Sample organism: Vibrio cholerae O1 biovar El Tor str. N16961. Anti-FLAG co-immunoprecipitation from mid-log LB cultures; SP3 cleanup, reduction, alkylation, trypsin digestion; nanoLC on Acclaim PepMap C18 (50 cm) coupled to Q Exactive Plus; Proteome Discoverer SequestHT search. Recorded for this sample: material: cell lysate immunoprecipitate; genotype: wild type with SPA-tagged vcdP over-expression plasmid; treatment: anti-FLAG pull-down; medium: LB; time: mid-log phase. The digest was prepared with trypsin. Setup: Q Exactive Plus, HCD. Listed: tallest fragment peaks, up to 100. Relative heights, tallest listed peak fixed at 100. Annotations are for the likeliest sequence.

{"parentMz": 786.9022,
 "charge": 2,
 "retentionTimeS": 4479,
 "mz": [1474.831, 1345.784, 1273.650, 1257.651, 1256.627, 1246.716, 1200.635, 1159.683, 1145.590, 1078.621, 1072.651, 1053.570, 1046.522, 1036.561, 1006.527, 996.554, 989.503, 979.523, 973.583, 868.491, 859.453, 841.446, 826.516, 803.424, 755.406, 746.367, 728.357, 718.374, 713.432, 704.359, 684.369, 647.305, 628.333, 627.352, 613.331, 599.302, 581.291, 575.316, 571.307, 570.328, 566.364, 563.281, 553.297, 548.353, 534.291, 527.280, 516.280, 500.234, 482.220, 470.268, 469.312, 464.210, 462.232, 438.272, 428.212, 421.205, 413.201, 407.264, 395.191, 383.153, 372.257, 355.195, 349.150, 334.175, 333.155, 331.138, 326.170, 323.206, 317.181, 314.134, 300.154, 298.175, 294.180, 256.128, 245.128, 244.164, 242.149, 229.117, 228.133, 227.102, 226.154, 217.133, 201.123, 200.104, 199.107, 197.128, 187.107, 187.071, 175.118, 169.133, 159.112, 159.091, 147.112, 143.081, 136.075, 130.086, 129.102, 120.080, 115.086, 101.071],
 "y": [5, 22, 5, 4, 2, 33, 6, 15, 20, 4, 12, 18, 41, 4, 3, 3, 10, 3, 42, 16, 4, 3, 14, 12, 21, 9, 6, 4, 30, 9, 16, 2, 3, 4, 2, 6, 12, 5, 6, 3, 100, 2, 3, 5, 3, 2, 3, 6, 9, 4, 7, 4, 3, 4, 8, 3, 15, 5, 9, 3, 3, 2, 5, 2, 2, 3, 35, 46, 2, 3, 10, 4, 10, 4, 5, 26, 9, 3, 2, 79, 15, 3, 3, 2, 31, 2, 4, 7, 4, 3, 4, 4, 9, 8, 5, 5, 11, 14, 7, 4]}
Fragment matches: 101.07 imm. Q, 159.09 imm. W, 175.12 y1+, 187.07 b2+, 300.15 b3+, 428.21 b4+, 527.28 b5+, 575.32 y5+, 704.36 y6+, 803.42 y7+, 989.50 y8+, 1046.52 y9+, 1145.59 y10+, 1256.63 y11-NH3+, 1273.65 y11+
First choice: DALQVGWVETELGR, probability 90%
Mods: none
Chemical formula: C69H109N19O23
Monoisotopic mass: 1571.7944 Da
Error: -2.9 ppm
Intensity explained: 14%
Backbone bonds with an ion: 9 of 13
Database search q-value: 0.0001
From protein: Probable chorismate pyruvate-lyase (ubiC, Q9KVP6)
Residues: 133-146
Neutral mass: 1571.790 Da
Order taken from the database: D1-A2, T10-G13